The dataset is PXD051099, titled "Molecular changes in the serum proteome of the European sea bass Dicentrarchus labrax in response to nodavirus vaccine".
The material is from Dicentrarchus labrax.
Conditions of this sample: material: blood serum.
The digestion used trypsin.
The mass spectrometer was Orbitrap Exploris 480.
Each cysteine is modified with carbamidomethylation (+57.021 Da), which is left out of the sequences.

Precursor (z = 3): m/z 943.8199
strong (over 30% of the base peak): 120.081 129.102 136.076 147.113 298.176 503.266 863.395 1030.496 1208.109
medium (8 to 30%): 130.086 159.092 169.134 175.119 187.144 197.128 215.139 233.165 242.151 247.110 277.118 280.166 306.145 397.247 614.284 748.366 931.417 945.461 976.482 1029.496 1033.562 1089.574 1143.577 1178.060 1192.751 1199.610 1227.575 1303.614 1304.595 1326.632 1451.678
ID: LTTVPEEN[Deamidated]REVIMQVLLDSASPMQK [0.40]; LTTVPEENREVIMQ[Deamidated]VLLDSASPMQK [0.40]; anything else [0.20]
Positional isomers that this scan does not fully resolve.
Annotation, taking the likeliest candidate: 147.113 = y1+ | 503.266 = y4+ | 748.366 = y7+ | 863.395 = y8+ | 976.482 = y9+ | 1089.574 = y10+ | 1208.109 = y21++ | 215.139 = b2+ | 129.102 = y1-H2O+ | 130.086 = y1-NH3+ | 197.128 = b2-H2O+ | 298.176 = b3-H2O+ | 397.247 = b4-H2O+ | 187.144 = a2+